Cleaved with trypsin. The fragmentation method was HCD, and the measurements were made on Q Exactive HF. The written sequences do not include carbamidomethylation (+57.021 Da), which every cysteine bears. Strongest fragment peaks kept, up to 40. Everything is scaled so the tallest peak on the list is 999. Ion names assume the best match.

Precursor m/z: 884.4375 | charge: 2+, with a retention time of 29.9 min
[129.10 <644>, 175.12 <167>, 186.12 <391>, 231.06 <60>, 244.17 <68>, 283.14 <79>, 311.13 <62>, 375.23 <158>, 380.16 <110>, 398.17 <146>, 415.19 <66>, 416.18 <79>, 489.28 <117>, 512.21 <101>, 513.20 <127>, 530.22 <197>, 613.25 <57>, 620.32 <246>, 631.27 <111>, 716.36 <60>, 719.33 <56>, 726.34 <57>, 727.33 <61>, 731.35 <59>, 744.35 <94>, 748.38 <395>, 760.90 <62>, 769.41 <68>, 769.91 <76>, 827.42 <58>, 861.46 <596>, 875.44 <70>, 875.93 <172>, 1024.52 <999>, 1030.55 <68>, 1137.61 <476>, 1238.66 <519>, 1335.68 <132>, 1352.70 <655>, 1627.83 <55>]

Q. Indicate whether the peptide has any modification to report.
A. Yes (deamidation on N2).

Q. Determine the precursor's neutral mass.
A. Evaluating 2 × (m/z − 1.00728) gives 1766.860 Da.

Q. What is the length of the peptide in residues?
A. 15 residues in total.

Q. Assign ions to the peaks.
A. 175.12 (y(1)) | 186.12 (internal GK) | 231.06 (b(2)) | 375.23 (y(3)) | 398.17 (b(4)-H2O) | 415.19 (internal N(+0.98)GKN) | 416.18 (b(4)) | 489.28 (y(4)) | 512.21 (b(5)-H2O) | 513.20 (b(5)-NH3) | 530.22 (b(5)) | 613.25 (b(6)-H2O) | 620.32 (y(5)) | 631.27 (b(6)) | 716.36 (a(7)) | 726.34 (b(7)-H2O) | 727.33 (b(7)-NH3) | 731.35 (y(6)-NH3) | 744.35 (b(7)) | 748.38 (y(6)) | 760.90 (y(13)-NH3^2) | 769.41 (y(13)^2) | 769.91 (y(13)^2+i) | 861.46 (y(7)) | 875.44 (prec-H2O^2) | 875.93 (prec-NH3^2) | 1024.52 (y(8)) | 1137.61 (y(9)) | 1238.66 (y(10)) | 1335.68 (y(11)-NH3) | 1352.70 (y(11))

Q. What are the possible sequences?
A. DN(+0.98)GKNTLYLQMNSLR
Estimated probability: 98%

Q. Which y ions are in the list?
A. y1, y3, y4, y5, y6, y7, y8, y9, y10, y11 and y13.